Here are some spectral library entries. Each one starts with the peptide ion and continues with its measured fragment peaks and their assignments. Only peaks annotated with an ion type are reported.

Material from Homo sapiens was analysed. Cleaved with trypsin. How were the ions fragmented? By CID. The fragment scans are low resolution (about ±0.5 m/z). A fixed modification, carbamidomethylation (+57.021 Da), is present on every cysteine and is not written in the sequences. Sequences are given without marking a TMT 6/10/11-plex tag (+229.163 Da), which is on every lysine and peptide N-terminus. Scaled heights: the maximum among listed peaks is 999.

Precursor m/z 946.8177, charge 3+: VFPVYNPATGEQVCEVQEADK
329.29 115 b1
376.32 278 y1
377.42 45 y1 iso1
476.21 193 b2
491.23 303 y2
492.27 83 y2 iso1
562.34 353 y3
609.96 112 b9++
629.54 79 b10-H2O++
672.38 155 b4
673.42 85 b4 iso1
691.41 303 y4
692.42 82 y4 iso1
702.94 77 b11++
767.32 98 b12++
811.29 50 y12++
816.75 999 b13++
819.47 491 y5
820.56 254 y5 iso1
835.41 278 b5
836.42 106 b5 iso1
918.53 186 y6
919.61 49 y6 iso1
949.48 108 b6
961.33 113 b15++
1047.53 114 y7
1048.61 46 y7 iso1
1117.70 115 b8
1174.83 119 b19++
1207.59 287 y8
1208.51 229 y8 iso1
1218.58 124 b9
1232.36 79 b20++
1306.71 79 y9
1307.75 58 y9 iso1
1404.85 99 b11
1532.93 85 b12
1533.93 60 b12 iso1
1631.97 142 b13
1632.98 154 b13 iso1
Confidence: confident, 99%